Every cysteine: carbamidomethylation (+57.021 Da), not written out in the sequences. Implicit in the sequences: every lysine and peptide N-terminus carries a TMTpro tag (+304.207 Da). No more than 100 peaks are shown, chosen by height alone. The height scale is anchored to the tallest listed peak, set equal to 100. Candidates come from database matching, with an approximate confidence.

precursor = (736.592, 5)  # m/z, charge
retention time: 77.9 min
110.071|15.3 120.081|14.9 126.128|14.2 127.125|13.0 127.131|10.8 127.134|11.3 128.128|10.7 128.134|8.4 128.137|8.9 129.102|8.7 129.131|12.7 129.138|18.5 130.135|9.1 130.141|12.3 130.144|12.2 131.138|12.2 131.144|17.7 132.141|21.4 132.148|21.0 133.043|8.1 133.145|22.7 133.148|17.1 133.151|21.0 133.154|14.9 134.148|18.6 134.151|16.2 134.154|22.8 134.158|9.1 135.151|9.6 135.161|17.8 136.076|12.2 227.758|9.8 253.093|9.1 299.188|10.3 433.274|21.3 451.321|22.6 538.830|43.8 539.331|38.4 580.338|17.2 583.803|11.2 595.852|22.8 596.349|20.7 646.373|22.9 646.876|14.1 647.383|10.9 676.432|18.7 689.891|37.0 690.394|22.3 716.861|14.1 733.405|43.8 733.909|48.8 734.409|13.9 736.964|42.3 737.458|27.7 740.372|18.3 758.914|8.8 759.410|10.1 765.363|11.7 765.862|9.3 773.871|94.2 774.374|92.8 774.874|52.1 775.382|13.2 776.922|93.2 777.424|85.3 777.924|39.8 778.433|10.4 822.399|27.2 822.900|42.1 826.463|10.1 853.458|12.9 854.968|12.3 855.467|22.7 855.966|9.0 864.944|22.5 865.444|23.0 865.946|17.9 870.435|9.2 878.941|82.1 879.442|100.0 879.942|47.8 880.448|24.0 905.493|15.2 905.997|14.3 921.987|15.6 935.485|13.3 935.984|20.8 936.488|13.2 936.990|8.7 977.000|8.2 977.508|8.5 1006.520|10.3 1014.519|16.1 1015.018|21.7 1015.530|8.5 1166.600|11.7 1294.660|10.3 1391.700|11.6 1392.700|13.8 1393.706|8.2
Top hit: QFCLQNAQHDPLLTGVSSSTNPFRPQK
ID confidence: almost certain, 99%
Mods: only the fixed ones | Backbone bonds with an ion: 20 of 26 | Stretches of unproven order: Q5-A7, H9-D10, P22-R24, P25-Q26
Fragment ions: 879.442 b12 2+ 13C | 773.871 b10 2+ | 776.922 y11 2+ | 774.374 b10 2+ 13C | 777.424 y11 2+ 13C | 878.941 b12 2+ | 774.874 b10 2+ 13C2 | 733.909 y10 2+ 13C | 879.942 b12 2+ 13C2 | 538.830 y6 2+ | 733.405 y10 2+ | 822.900 b11 2+ 13C | 777.924 y11 2+ 13C2 | 539.331 y6 2+ 13C | 689.891 y9 2+ | 822.399 b11 2+ | 880.448 b12 2+ 13C3 | 646.373 y8 2+ | 134.154 reporter | 595.852 y7 2+ | 133.145 reporter | 855.467 y13 2+ 13C | 451.321 y1 | 690.394 y9 2+ 13C | 1015.018 b15 2+ 13C | 132.141 reporter | 433.274 b1 | 132.148 reporter | 133.151 reporter | 935.984 b13 2+ 13C | 596.349 y7 2+ 13C | 676.432 y3 | 134.148 reporter | 129.138 reporter | 740.372 b3 | 135.161 reporter | 131.144 reporter | 580.338 b2 | 133.148 reporter | 134.151 reporter | 1014.519 b15 2+ | 110.071 H immonium | 905.493 y14 2+ | 133.154 reporter | 120.081 F immonium | 905.997 y14 2+ 13C | 126.128 reporter | 646.876 y8 2+ 13C | 734.409 y10 2+ 13C2 | 935.485 b13 2+ | 775.382 b10 2+ 13C3 | 936.488 b13 2+ 13C2 | 127.125 reporter | 853.458 b4 | 129.131 reporter | 130.141 reporter | 854.968 y13 2+ | 130.144 reporter | 131.138 reporter | 1166.600 b7 | 765.363 b10-NH3 2+ | 127.134 reporter | 647.383 y8 2+ 13C2 | 127.131 reporter | 128.128 reporter | 1294.660 b8 | 826.463 y12 2+ | 135.151 reporter | 765.862 b10-NH3 2+ 13C | 870.435 b12-NH3 2+ | 130.135 reporter | 134.158 reporter | 253.093 internal-HD | 855.966 y13 2+ 13C2 | 128.137 reporter | 936.990 b13 2+ 13C3 | 977.508 b14-H2O 2+ 13C | 128.134 reporter | 977.000 b14-H2O 2+ | 133.043 C(cam) immonium

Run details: Sample: Homo sapiens. Sample conditions: material: cells. Enzymatic digestion was performed using trypsin. The fragments were produced by HCD.